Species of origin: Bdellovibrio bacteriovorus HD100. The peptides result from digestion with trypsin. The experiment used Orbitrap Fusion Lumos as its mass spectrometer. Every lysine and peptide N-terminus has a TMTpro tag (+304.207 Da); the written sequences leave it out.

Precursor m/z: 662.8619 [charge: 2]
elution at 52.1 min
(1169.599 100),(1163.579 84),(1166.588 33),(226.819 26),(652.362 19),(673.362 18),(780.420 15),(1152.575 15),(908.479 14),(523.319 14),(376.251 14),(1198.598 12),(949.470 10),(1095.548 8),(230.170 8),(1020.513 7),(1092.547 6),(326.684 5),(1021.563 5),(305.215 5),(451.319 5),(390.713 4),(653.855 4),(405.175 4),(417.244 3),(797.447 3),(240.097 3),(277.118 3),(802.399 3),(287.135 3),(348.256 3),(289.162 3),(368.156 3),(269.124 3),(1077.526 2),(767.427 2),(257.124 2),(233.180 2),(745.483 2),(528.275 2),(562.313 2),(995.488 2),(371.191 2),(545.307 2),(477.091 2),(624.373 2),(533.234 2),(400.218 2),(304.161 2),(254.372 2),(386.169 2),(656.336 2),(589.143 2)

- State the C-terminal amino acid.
  That is arginine (R).

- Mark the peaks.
  304.161 y2 +ER; 417.244 y3 +L; 545.307 y4 +Q; 673.362 y5 +Q; 802.399 y6 +E; 949.470 y7 +F; 376.251 b1 +A; 523.319 b2 +F; 652.362 b3 +E; 780.420 b4 +Q; 908.479 b5 +Q; 1021.563 b6 +L; 287.135 y2-NH3; 400.218 y3-NH3; 528.275 y4-NH3; 656.336 y5-NH3; 348.256 a1; 653.855 precursor-H2O++; 368.156 int EQQ-H2O; 371.191 int QLE; 386.169 int EQQ; 405.175 int FEQ; 533.234 int FEQQ; 305.215 whole tag

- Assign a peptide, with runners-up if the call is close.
  AFEQQLER (very high)